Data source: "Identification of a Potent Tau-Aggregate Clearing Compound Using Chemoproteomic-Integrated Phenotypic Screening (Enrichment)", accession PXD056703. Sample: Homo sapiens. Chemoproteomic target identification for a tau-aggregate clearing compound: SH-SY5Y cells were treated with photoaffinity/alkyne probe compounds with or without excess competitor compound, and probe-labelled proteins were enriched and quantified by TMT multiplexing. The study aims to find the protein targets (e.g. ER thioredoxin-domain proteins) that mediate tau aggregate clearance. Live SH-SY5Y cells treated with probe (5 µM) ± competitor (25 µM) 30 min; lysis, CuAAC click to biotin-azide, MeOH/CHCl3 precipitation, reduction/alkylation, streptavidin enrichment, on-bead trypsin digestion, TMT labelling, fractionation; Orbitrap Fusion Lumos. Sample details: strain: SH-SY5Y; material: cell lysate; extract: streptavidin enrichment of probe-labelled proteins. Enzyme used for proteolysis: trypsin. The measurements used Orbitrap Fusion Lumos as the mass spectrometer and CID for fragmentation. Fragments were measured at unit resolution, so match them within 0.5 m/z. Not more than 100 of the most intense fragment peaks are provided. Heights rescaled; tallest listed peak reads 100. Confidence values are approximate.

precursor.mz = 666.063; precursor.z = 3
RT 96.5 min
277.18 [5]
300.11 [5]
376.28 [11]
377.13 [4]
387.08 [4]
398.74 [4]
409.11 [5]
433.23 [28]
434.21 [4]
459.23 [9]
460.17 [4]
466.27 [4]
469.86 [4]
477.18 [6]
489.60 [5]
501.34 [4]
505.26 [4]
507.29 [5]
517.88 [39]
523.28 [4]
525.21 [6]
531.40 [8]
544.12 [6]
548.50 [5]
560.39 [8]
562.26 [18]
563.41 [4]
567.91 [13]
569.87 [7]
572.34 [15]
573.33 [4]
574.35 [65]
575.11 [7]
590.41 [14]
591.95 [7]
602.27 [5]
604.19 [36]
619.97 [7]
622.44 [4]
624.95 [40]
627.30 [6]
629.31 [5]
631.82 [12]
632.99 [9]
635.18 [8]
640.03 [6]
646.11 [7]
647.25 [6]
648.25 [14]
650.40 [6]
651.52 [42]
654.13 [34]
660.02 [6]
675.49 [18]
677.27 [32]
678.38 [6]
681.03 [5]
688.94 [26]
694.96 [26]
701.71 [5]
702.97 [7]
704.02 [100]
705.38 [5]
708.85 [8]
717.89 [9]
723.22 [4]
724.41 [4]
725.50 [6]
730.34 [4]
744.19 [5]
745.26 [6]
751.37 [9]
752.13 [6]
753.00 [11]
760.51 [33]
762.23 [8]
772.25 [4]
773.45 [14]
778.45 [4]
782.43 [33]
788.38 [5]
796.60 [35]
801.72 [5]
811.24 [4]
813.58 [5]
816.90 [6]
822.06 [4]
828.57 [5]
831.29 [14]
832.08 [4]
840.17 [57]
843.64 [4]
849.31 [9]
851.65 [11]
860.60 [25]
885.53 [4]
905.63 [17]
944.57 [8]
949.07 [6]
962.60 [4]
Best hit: LYSILGTTLK[TMT6plex]DEGK[TMT6plex] (99%)
Elemental formula: C85[13C]8H156N18[15N]2O27
Calculated monoisotopic mass: 1995.1658 Da
Intensity explained: 53%
Protein: WD repeat-containing protein 1 (WDR1, O75083)
Protein positions: 471-484
Order not fixed by the main ion series: L1-Y2, S3-I4
Fragment ions: 277.18: b2; 376.28: y1; 377.13: y1 isotope; 433.23: y2; 434.21: y2 isotope; 459.23: b4-H2O; 477.18: b4; 517.88: y5^2; 562.26: y3; 563.41: y3 isotope; 572.34: b5-H2O; 573.33: b5-H2O isotope; 574.35: y12^3 or y6^2; 590.41: b5; 624.95: y7^2; 651.52: b10-H2O^2; 675.49: y8^2; 677.27: y4; 678.38: y4 isotope; 694.96: y9-H2O^2; 704.02: y9^2; 708.85: b11-H2O^2; 717.89: b11^2; 751.37: y10-H2O^2; 760.51: y10^2; 773.45: b12-H2O^2; 782.43: b12^2; 849.31: b8; 851.65: y12-H2O^2; 860.60: y12^2; 962.60: b9